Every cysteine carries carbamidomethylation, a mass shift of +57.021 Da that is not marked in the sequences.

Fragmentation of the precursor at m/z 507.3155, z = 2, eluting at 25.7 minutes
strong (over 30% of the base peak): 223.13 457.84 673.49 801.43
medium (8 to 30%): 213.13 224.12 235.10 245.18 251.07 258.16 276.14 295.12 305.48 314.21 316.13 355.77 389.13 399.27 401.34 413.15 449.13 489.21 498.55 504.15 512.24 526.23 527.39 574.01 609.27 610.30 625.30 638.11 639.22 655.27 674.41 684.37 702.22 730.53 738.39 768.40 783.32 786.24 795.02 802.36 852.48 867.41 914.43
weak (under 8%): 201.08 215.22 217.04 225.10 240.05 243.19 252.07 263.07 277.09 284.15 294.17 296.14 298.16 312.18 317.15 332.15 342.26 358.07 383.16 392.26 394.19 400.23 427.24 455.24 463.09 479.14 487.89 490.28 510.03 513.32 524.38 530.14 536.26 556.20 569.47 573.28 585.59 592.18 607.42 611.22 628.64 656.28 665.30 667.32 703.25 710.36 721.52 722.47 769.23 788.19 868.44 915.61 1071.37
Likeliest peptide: VLVK[+70.0419]DLEK (confidence 0.75)
Precursor neutral mass: 1012.616 Da
Peaks accounted for:
276.14	y2 +EK
389.13	y3 +L
504.15	y4 +D
702.22	y5 +K[+70.0419]
801.43	y6 +V
401.34	y6^2+
914.43	y7 +L
457.84	y7^2+
213.13	b2 +VL
312.18	b3 +V
625.30	b5 +K[+70.0419]D
738.39	b6 +L
867.41	b7 +E
294.17	b3-H2O
284.15	a3
710.36	a6
703.25	y5 13C
802.36	y6 13C
868.44	b7 13C
915.61	y7 13C

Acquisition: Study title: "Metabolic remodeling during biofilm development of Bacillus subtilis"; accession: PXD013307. Sampled organism(s): Bacillus subtilis subsp. subtilis NCIB 3610 = ATCC 6051 = DSM 10. Conditions of this sample: strain: NCIB 3610; material: pellicle biofilm cells; time: 28 h. Digestion of the proteins employed trypsin. How were the ions fragmented? By HCD. Expect fragment mass errors of up to 0.5 m/z.